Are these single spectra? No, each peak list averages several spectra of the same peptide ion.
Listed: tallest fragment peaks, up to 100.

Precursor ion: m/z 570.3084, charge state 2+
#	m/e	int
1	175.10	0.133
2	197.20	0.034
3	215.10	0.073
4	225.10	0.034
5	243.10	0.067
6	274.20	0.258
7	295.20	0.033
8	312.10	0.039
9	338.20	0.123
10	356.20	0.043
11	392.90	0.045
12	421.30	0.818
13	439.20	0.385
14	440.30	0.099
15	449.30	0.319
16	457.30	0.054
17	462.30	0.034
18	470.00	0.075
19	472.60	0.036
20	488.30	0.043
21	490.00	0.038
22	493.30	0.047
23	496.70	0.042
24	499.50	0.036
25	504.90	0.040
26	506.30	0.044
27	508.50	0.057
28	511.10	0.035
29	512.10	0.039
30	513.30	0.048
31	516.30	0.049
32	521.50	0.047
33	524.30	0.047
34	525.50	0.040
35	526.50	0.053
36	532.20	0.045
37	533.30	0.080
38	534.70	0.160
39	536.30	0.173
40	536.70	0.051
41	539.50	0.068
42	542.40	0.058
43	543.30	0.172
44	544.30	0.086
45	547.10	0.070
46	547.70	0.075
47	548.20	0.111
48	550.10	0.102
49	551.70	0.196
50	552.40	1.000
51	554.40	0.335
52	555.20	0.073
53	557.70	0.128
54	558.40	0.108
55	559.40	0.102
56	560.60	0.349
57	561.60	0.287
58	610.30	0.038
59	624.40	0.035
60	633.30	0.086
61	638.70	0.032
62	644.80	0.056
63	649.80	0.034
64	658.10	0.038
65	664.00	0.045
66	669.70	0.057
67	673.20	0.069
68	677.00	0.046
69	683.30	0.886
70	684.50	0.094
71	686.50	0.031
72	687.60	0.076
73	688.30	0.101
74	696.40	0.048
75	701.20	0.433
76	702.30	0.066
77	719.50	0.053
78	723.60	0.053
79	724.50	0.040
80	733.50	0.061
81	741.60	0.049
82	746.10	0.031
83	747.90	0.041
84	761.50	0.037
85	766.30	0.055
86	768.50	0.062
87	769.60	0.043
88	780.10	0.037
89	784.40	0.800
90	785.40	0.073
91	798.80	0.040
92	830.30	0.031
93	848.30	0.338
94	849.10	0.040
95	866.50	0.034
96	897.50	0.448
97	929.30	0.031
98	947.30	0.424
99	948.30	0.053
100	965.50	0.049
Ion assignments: 175.10 y(1); 274.20 y(2); 421.30 y(3); 683.30 y(5); 784.40 y(6); 897.50 y(7); 449.30 y(7)²⁺; 243.10 b(2); 356.20 b(3); 457.30 b(4); 866.50 b(7); 965.50 b(8); 225.10 b(2)-H2O; 338.20 b(3)-H2O; 439.20 b(4)-H2O; 215.10 a(2); 440.30 b(4)-H2O M+1; 785.40 y(6) M+1
Best match: EILTDFFVR
Estimated probability: 99%
Mods: none; Elemental formula: C54H82N12O15; Explained intensity: 38%; Protein: RNA-binding protein rnp24 (rnp24, Q09100); Protein's organism: Schizosaccharomyces pombe

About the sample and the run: Sample source (organism): Schizosaccharomyces pombe. The data were collected using CID fragmentation. MS2 resolution: low (0.5 m/z tolerance).